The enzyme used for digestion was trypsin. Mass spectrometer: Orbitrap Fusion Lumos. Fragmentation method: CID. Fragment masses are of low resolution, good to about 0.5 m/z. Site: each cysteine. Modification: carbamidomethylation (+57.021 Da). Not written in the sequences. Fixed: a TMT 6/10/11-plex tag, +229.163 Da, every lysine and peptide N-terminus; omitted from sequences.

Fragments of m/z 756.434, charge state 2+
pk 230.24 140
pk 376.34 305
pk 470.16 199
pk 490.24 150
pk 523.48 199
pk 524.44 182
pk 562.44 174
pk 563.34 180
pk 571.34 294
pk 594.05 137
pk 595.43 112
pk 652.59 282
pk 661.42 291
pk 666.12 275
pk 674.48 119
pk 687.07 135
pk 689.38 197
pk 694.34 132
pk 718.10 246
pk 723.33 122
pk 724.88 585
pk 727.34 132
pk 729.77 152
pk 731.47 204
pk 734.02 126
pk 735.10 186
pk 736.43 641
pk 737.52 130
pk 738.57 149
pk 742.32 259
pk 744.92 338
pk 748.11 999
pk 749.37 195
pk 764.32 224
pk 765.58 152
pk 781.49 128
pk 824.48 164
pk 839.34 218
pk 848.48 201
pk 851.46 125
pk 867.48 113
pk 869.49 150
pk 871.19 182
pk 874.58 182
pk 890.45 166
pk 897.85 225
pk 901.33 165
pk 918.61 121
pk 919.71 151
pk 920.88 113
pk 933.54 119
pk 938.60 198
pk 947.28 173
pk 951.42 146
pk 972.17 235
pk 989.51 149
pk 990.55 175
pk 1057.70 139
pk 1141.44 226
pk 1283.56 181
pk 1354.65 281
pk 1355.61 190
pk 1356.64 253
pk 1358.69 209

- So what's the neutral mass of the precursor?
  1510.853 Da = 2 × (m/z − 1.00728).

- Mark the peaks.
  y1 at 376.34; y2 at 562.44; y3 at 661.42; y6 at 918.61; b5 at 764.32; b6 at 851.46; b7-17 at 933.54

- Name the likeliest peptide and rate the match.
  NSYAVSVWK
Est. probability: 99%

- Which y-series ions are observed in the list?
  y1, y2, y3 and y6.